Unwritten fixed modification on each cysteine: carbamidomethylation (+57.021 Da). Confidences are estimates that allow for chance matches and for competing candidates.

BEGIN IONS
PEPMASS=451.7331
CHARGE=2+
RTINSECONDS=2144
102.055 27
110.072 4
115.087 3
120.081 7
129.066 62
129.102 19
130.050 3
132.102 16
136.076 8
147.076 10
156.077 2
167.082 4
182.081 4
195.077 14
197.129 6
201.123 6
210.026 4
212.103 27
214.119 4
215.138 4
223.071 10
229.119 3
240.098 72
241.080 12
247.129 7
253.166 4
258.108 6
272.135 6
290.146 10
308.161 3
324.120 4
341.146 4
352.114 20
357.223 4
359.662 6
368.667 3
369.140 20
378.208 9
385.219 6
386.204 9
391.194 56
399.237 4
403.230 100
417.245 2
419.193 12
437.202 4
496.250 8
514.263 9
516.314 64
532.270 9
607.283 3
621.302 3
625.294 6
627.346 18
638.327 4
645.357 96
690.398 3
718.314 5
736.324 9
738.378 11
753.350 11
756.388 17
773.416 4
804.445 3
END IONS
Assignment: EQEIRDL
Conf.: confident
Runners-up: none
Modified residues: none
Formula: C37H63N11O15
Error: +1.3 ppm
Explained intensity: 57%
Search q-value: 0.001
Observed mass: 901.452 Da
Annotated peaks: 403.23 y3, 645.36 y5, 240.10 b2-18, 516.31 y4, 102.06 a1, 369.14 b3-18, 627.35 y5-18, 756.39 y6-17, 132.10 y1, 241.08 b2-17, 753.35 b6-18, 378.21 y6-18^2, 386.20 y3-17, 514.26 int. EIRD, 247.13 y2, 385.22 y3-18, 272.14 int. RD, 258.11 b2, 773.42 y6, 638.33 b5-18, 399.24 int. EIR, 229.12 y2-18

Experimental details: The analysed material came from Homo sapiens. Protein digestion was performed with chymotrypsin. Data were collected with HCD fragmentation on Q Exactive Plus.